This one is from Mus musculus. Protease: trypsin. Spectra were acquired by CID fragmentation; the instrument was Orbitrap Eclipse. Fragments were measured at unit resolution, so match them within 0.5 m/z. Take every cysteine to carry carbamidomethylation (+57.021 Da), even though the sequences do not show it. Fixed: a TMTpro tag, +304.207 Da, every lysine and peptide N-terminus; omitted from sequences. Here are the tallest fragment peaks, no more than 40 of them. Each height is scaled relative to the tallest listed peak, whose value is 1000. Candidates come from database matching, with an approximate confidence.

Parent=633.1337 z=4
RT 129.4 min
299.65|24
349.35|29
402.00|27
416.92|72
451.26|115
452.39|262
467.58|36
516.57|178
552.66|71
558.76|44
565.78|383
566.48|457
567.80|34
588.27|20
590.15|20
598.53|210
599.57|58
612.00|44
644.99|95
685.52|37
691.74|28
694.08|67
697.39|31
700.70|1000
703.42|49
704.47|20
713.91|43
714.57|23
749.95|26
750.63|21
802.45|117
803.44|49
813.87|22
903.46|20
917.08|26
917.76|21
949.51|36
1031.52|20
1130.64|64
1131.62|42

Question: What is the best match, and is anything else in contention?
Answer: PPSVFAQVPQAPPVLVFK
Confidence: 0.99

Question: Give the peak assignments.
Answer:
299.65  y(2)(2+)
349.35  y(3)(2+)
451.26  y(1)
452.39  b(6)(2+)
516.57  b(7)(2+)
565.78  b(8)(2+)
598.53  y(2)
599.57  y(2) 13C
685.52  b(4)
697.39  y(3)
700.70  y(10)(2+)
713.91  b(11)(2+)
749.95  y(11)(2+)
802.45  b(13)-H2O(2+) or b(13)-NH3(2+)
903.46  b(6)
917.08  b(15)(2+)
1031.52  b(7)
1130.64  b(8)
1131.62  b(8) 13C

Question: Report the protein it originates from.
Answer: Aspartate aminotransferase, cytoplasmic (Got1, P05201), residues 3 to 20.